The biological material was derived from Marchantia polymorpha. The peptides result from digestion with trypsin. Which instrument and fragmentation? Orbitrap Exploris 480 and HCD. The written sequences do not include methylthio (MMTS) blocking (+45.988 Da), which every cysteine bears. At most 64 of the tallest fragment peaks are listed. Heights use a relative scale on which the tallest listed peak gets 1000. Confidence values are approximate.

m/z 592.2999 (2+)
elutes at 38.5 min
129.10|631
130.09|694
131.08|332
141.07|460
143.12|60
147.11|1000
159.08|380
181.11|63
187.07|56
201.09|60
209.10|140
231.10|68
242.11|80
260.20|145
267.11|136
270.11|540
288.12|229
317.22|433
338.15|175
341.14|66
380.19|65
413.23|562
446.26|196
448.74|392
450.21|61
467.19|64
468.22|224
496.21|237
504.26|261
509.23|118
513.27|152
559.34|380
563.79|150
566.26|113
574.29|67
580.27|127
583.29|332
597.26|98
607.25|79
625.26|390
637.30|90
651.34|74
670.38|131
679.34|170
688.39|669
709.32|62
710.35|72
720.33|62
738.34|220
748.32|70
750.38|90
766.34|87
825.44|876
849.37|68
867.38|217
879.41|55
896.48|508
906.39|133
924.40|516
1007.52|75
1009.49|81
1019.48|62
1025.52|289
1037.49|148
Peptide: GTEAHELEGLK
Confidence in the match: secure
Molecular formula: C50H82N14O19; Mass error: -2.4 ppm; Matched intensity: 92%; Cleavages seen: 10 of 10; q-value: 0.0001; Neutral mass: 1182.585 Da; Order not fixed by the main ion series: none
Peak annotations: 147.11 (y1), 260.20 (y2), 317.22 (y3), 446.26 (y4), 559.34 (y5), 688.39 (y6), 825.44 (y7), 413.23 (y7^2+), 896.48 (y8), 448.74 (y8^2+), 1025.52 (y9), 513.27 (y9^2+), 563.79 (y10^2+), 159.08 (b2), 288.12 (b3), 496.21 (b5), 625.26 (b6), 738.34 (b7), 867.38 (b8), 924.40 (b9), 1037.49 (b10), 129.10 (y1-H2O), 130.09 (y1-NH3), 670.38 (y6-H2O), 1007.52 (y9-H2O), 504.26 (y9-H2O^2+), 141.07 (b2-H2O), 270.11 (b3-H2O), 341.14 (b4-H2O), 607.25 (b6-H2O), 720.33 (b7-H2O), 849.37 (b8-H2O), 906.39 (b9-H2O), 1019.48 (b10-H2O), 131.08 (a2), 468.22 (a5), 597.26 (a6), 710.35 (a7), 1009.49 (a10), 583.29 (p-H2O^2+), 181.11 (int AH-CO), 187.07 (int EG), 201.09 (int EA), 209.10 (int AH), 231.10 (int TE), 267.11 (int HE), 338.15 (int EAH), 380.19 (int HEL), 467.19 (int EAHE), 509.23 (int HELE)